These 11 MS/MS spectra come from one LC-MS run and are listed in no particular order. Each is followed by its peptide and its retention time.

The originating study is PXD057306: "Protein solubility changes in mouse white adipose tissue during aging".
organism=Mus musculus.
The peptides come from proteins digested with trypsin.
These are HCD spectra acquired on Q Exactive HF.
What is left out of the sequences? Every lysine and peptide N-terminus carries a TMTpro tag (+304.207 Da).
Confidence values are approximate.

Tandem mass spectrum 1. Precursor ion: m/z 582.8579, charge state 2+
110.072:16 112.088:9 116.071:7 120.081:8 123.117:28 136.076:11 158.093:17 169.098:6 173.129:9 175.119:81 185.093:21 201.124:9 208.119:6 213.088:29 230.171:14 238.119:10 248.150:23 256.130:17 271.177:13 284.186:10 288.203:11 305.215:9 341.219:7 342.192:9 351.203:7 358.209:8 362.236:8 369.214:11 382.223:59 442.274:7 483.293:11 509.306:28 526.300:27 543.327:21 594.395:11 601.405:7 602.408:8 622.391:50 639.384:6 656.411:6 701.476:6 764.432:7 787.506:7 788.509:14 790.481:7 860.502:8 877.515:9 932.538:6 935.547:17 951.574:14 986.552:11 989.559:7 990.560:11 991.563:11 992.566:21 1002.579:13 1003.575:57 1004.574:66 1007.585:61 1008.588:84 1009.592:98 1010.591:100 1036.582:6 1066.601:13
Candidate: GFLPASLR
Chance of being right: 99%
Explained peaks:
mz,ion
175.119,y1
288.203,y2
543.327,y5
656.411,y6
362.236,b1
509.306,b2
622.391,b3
790.481,b5
877.515,b6
158.093,y1-NH3
271.177,y2-NH3
358.209,y3-NH3
526.300,y5-NH3
639.384,y6-NH3
594.395,a3
238.119,int. PAS-H2O
256.130,int. PAS
369.214,int. LPAS
112.088,imm. R-NH3
120.081,imm. F
305.215,intact tag
Eluted at 44.1 min

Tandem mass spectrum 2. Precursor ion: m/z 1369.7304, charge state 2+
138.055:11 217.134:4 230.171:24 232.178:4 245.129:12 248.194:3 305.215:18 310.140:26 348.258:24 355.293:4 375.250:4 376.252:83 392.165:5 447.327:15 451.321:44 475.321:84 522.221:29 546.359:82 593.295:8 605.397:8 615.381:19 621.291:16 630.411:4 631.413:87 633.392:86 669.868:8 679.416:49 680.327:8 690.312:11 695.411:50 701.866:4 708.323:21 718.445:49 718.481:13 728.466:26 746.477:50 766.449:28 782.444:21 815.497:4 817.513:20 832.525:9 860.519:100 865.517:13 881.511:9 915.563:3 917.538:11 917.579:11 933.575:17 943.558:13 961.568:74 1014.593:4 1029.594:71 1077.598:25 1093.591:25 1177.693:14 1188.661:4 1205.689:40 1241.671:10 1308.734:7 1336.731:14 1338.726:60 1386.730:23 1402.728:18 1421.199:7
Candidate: AVASLNTPFMPPDPDVSPM(ox)K
Chance of being right: 98%
Explained peaks:
mz,ion
451.321,y1
695.411,y3
782.444,y4
881.511,y5
1093.591,y7
1402.728,y10
701.866,y10++
376.252,b1
475.321,b2
546.359,b3
633.392,b4
746.477,b5
860.519,b6
961.568,b7
1205.689,b9
1336.731,b10
631.413,y3-CH4SO
718.445,y4-CH4SO
817.513,y5-CH4SO
1029.594,y7-CH4SO
1241.671,y9-CH4SO
1338.726,y10-CH4SO
669.868,y10-CH4SO++
615.381,b4-H2O
728.466,b5-H2O
943.558,b7-H2O
1188.661,b9-NH3
348.258,a1
447.327,a2
605.397,a4
718.481,a5
832.525,a6
933.575,a7
1177.693,a9
1308.734,a10
217.134,int. PF-CO
245.129,int. PF
310.140,int. PPD
522.221,int. PPDPD
621.291,int. PPDPDV
305.215,intact tag
Eluted at 68.6 min

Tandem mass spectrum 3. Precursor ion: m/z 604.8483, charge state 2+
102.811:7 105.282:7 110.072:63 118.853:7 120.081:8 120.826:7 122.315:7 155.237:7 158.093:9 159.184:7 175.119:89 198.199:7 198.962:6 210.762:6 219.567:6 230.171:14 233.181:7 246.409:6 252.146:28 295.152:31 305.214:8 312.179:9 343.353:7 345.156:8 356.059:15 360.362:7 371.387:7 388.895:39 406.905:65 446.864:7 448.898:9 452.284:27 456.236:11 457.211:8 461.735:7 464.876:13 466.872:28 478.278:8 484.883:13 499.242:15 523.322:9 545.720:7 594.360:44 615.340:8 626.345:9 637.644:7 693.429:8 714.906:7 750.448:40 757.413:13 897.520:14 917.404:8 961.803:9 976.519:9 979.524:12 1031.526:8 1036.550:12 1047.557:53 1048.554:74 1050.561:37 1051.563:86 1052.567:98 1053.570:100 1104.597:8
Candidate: FAAVGFHR
Chance of being right: 99%
Explained peaks:
mz,ion
175.119,y1
312.179,y2
615.340,y5
757.413,y7
452.284,b1
523.322,b2
594.360,b3
693.429,b4
750.448,b5
897.520,b6
158.093,y1-NH3
295.152,y2-NH3
499.242,y4-NH3
110.072,imm. H
120.081,imm. F
305.214,intact tag
Eluted at 28.5 min

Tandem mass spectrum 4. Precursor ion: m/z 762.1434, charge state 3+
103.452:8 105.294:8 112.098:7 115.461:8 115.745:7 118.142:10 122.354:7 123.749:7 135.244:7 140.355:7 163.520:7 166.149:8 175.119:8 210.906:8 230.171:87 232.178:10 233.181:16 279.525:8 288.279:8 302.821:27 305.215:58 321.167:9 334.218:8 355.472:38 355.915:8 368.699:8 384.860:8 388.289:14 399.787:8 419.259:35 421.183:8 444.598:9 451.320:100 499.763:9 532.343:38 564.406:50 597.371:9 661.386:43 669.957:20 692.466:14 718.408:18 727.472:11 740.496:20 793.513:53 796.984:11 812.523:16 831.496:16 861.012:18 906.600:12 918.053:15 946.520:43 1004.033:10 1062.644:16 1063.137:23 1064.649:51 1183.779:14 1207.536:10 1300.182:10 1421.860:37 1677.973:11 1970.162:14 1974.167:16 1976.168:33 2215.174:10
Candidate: NIEGIDKLTQLK
Chance of being right: 99%
Explained peaks:
mz,ion
451.320,y1
564.406,y2
692.466,y3
793.513,y4
906.600,y5
669.957,y6++
727.472,y7++
812.523,y9++
419.259,b1
532.343,b2
661.386,b3
718.408,b4
831.496,b5
946.520,b6
796.984,b9++
861.012,b10++
305.215,intact tag
Eluted at 58.7 min

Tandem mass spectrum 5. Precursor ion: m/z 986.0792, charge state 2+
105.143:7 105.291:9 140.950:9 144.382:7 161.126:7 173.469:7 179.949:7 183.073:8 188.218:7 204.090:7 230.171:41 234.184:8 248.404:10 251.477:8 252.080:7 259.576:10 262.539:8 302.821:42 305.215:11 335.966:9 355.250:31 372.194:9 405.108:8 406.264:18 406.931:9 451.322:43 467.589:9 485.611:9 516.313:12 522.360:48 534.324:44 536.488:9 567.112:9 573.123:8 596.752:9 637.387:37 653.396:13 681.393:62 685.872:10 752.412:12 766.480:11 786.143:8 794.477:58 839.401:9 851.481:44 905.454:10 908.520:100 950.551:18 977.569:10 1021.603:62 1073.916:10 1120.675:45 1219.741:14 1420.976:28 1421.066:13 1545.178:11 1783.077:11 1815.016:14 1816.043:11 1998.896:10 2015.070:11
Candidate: TQFLNIVVDDAK
Chance of being right: 99%
Explained peaks:
mz,ion
451.322,y1
522.360,y2
637.387,y3
752.412,y4
851.481,y5
950.551,y6
406.264,b1
534.324,b2
681.393,b3
794.477,b4
908.520,b5
1021.603,b6
1120.675,b7
1219.741,b8
516.313,b2-H2O
653.396,a3
766.480,a4
977.569,p-NH3++
305.215,intact tag
Eluted at 72.6 min

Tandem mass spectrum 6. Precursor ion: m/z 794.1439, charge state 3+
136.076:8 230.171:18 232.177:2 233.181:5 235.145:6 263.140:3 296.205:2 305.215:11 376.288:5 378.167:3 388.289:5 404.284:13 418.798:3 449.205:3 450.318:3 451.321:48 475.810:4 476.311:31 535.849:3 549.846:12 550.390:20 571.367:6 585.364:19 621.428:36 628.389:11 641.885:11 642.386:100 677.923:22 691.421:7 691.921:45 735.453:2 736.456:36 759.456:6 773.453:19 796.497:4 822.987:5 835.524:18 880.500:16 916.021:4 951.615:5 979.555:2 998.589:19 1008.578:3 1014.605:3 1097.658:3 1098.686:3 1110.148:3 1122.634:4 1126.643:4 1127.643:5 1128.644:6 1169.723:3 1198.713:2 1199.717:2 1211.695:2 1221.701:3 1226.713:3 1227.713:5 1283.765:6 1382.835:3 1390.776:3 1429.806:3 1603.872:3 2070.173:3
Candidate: VKDFANVYVDAVK
Chance of being right: 99%
Explained peaks:
mz,ion
451.321,y1
550.390,y2
621.428,y3
736.456,y4
835.524,y5
998.589,y6
1097.658,y7
1211.695,y8
1429.806,y10
404.284,b1
418.798,b2++
951.615,b3
476.311,b3++
1098.686,b4
549.846,b4++
1169.723,b5
585.364,b5++
1283.765,b6
642.386,b6++
1382.835,b7
691.921,b7++
773.453,b8++
822.987,b9++
880.500,b10++
916.021,b11++
376.288,a1
235.145,int. VY-CO
263.140,int. VY
378.167,int. YVD
449.205,int. YVDA
136.076,imm. Y
305.215,intact tag
Eluted at 61.3 min

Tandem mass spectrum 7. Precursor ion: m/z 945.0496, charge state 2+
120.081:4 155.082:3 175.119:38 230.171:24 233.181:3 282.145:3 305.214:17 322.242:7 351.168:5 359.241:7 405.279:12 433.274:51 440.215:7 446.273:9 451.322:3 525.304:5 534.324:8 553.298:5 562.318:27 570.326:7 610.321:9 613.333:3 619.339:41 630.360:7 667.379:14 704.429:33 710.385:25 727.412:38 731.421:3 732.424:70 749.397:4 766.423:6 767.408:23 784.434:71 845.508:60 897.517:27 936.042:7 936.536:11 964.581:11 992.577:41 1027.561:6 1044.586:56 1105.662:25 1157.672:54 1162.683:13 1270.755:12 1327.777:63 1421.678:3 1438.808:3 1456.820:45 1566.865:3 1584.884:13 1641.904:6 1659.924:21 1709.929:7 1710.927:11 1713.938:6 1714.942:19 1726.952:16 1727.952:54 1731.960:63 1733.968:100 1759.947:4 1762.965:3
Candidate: QEGIIFIGPPSSAIR
Chance of being right: 99%
Explained peaks:
mz,ion
175.119,y1
359.241,y3
446.273,y4
630.360,y6
727.412,y7
784.434,y8
897.517,y9
1044.586,y10
1157.672,y11
1270.755,y12
1327.777,y13
1456.820,y14
433.274,b1
562.318,b2
619.339,b3
732.424,b4
845.508,b5
992.577,b6
1105.662,b7
1162.683,b8
613.333,y6-NH3
710.385,y7-NH3
766.423,y8-H2O
767.408,y8-NH3
1027.561,y10-NH3
1438.808,y14-H2O
405.279,a1
534.324,a2
704.429,a4
964.581,a6
936.042,p-H2O++
936.536,p-NH3++
155.082,int. GP
282.145,int. PPS
440.215,int. PPSSA
553.298,int. PPSSAI
120.081,imm. F
305.214,intact tag
Eluted at 62.2 min

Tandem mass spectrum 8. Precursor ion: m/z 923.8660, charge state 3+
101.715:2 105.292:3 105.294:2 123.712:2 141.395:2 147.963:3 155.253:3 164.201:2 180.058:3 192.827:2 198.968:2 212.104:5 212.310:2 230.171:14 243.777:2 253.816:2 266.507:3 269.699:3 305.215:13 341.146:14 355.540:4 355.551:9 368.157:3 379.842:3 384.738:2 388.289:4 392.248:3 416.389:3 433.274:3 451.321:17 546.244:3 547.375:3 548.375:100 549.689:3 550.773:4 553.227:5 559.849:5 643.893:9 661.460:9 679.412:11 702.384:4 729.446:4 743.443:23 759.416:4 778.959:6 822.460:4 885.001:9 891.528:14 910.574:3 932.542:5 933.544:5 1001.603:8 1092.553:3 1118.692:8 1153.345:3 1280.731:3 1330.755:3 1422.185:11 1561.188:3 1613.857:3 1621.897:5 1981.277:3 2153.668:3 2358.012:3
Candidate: FSKFPAAQAPDPNEIPK
Chance of being right: 99%
Explained peaks:
mz,ion
451.321,y1
548.375,y2
661.460,y3
1001.603,y6
1118.692,b4
559.849,b4++
643.893,b6++
679.412,b7++
743.443,b8++
778.959,b9++
885.001,b11++
212.104,int. PN
341.146,int. PNE
553.227,int. PDPNE
305.215,intact tag
Eluted at 54.9 min

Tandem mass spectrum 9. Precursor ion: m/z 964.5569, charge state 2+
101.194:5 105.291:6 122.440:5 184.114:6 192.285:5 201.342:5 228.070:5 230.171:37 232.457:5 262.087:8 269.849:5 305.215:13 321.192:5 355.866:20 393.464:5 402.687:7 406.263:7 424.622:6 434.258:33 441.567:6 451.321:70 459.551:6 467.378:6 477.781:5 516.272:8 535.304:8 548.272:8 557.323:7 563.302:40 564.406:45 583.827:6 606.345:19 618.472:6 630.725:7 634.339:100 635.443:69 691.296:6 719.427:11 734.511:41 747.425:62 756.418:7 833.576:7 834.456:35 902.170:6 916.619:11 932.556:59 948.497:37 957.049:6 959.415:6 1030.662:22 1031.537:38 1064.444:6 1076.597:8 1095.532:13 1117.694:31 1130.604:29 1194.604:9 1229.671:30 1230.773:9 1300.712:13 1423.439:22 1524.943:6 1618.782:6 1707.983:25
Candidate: EEAISNM(ox)VVALK
Chance of being right: 99%
Explained peaks:
mz,ion
451.321,y1
564.406,y2
635.443,y3
734.511,y4
833.576,y5
434.258,b1
563.302,b2
634.339,b3
747.425,b4
834.456,b5
948.497,b6
1095.532,b7
1194.604,b8
916.619,y6-CH4SO
1030.662,y7-CH4SO
1117.694,y8-CH4SO
1230.773,y9-CH4SO
1031.537,b7-CH4SO
1130.604,b8-CH4SO
1229.671,b9-CH4SO
1300.712,b10-CH4SO
406.263,a1
535.304,a2
606.345,a3
719.427,a4
932.556,p-CH4SO++
262.087,int. NM(ox)
305.215,intact tag
Eluted at 50.2 min

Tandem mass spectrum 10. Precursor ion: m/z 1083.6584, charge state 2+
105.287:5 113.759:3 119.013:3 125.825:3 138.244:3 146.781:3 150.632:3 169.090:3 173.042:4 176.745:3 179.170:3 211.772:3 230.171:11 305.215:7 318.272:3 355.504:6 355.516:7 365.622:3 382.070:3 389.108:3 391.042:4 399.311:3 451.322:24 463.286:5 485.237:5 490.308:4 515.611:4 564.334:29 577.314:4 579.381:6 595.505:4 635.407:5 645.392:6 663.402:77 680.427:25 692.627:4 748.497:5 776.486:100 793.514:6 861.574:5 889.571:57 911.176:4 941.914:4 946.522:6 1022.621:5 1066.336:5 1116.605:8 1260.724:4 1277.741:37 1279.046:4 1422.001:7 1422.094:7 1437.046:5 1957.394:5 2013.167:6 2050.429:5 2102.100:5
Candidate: TGTVLIPGTTQLTQK
Chance of being right: 99%
Explained peaks:
mz,ion
451.322,y1
579.381,y2
680.427,y3
793.514,y4
1022.621,y6
1277.741,y9
463.286,b2
564.334,b3
663.402,b4
776.486,b5
889.571,b6
1260.724,y9-NH3
645.392,b4-H2O
635.407,a4
748.497,a5
861.574,a6
485.237,int. PGTTQ
305.215,intact tag
Eluted at 55.6 min

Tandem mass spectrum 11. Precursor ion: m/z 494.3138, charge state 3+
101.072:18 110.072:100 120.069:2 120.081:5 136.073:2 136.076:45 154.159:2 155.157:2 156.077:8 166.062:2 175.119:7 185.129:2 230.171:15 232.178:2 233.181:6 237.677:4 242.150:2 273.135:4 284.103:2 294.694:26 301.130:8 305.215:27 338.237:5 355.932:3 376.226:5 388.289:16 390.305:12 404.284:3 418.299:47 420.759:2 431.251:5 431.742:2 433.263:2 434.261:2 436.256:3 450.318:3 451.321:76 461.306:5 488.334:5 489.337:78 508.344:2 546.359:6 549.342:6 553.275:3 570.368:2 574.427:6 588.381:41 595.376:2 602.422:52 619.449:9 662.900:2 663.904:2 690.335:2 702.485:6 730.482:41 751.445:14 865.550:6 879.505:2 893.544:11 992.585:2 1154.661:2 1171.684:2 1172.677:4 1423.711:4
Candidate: IALQYHK
Chance of being right: 99%
Explained peaks:
mz,ion
451.321,y1
588.381,y2
294.694,y2++
751.445,y3
376.226,y3++
879.505,y4
992.585,y5
418.299,b1
489.337,b2
602.422,b3
730.482,b4
893.544,b5
570.368,y2-H2O
431.742,y4-NH3++
390.305,a1
574.427,a3
702.485,a4
865.550,a5
185.129,int. AL
242.150,int. LQ
273.135,int. YH-CO
301.130,int. YH
101.072,imm. Q
110.072,imm. H
136.076,imm. Y
305.215,intact tag
Eluted at 30.3 min